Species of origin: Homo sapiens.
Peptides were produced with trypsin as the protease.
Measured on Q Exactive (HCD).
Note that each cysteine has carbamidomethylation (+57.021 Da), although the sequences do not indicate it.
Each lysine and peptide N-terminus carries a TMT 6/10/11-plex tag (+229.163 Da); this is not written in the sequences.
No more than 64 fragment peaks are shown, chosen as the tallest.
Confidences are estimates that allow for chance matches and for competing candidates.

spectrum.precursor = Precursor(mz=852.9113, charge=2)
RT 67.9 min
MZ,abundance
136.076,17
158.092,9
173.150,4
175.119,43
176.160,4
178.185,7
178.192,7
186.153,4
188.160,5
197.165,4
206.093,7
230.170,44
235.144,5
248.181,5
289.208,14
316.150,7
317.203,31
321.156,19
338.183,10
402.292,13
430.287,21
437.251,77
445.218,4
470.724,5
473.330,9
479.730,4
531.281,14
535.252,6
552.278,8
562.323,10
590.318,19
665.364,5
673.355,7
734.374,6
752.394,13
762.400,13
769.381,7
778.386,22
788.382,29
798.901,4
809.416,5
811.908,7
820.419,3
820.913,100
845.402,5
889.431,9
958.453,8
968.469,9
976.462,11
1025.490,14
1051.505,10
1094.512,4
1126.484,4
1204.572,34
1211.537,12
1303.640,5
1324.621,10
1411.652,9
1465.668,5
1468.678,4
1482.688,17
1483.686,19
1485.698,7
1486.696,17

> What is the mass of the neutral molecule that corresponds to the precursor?
1703.808 Da; that is (m/z − 1.00728) times 2.

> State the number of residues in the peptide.
It has 12 residues.

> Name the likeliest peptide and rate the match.
SLCM(ox)DTSLDVYR (99%)

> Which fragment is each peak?
  136.076 Y immonium
  158.092 y1-17
  175.119 y1
  230.170 whole tag
  289.208 a1
  316.150 int. SLD
  317.203 b1
  321.156 y2-17
  338.183 y2
  402.292 a2
  430.287 b2
  437.251 y3
  535.252 y4-17
  552.278 y4
  562.323 a3
  590.318 b3
  665.364 y5
  673.355 b4-64
  752.394 y6
  788.382 b5-64
  820.913 precursor-64^2
  889.431 b6-64
  968.469 y8
  976.462 b7-64
  1051.505 y9-64
  1204.572 b9-64
  1211.537 y10-64
  1303.640 b10-64
  1324.621 y11-64

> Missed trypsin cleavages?
None present.

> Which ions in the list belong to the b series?
b1, b2 and b3.

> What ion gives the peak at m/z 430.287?
That's b2 at m/z 430.287, in other words the first 2 residues (SL), charge 1+.